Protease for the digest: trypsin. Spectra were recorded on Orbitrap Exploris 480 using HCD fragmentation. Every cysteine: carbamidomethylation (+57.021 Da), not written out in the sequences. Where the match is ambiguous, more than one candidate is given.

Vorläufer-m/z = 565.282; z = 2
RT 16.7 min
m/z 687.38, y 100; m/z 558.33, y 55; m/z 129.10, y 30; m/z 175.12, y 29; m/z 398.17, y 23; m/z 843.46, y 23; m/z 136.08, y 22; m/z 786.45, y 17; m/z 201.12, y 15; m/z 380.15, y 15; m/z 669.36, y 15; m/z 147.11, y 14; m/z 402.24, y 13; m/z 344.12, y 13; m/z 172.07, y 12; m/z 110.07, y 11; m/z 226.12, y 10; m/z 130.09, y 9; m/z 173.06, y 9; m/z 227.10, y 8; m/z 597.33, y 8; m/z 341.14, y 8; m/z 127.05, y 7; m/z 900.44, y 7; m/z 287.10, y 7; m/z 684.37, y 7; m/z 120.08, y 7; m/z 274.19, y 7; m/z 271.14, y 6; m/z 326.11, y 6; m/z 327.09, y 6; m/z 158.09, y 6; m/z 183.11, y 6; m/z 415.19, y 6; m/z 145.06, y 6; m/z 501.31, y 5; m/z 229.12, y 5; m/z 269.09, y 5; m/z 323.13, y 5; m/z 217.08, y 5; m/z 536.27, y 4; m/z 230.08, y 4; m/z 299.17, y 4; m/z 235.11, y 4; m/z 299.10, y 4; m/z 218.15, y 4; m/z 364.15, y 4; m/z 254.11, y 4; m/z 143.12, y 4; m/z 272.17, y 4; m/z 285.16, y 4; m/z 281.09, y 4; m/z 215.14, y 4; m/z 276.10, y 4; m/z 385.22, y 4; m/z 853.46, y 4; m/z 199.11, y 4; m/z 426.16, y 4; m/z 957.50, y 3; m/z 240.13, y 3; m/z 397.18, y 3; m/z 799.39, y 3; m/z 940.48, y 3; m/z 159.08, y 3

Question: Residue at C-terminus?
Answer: R, that is, arginine.

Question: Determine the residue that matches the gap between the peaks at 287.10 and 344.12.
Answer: The interval measures 57.02 and matches glycine (G), residue mass 57.02.

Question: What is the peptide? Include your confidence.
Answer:
1. GDNGVEGVQVR	99%

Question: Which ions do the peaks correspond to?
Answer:
175.12,y1
274.19,y2
402.24,y3
501.31,y4
558.33,y5
687.38,y6
786.45,y7
843.46,y8
957.50,y9
173.06,b2
287.10,b3
344.12,b4
158.09,y1-NH3
385.22,y3-NH3
669.36,y6-H2O
940.48,y9-NH3
269.09,b3-H2O
326.11,b4-H2O
327.09,b4-NH3
426.16,b5-NH3
145.06,a2
172.07,NG internal
201.12,VE-CO internal
229.12,VE internal
230.08,DN internal
271.14,NGV internal
285.16,GVQ internal

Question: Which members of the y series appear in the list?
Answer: y1, y2, y3, y4, y5, y6, y7, y8 and y9.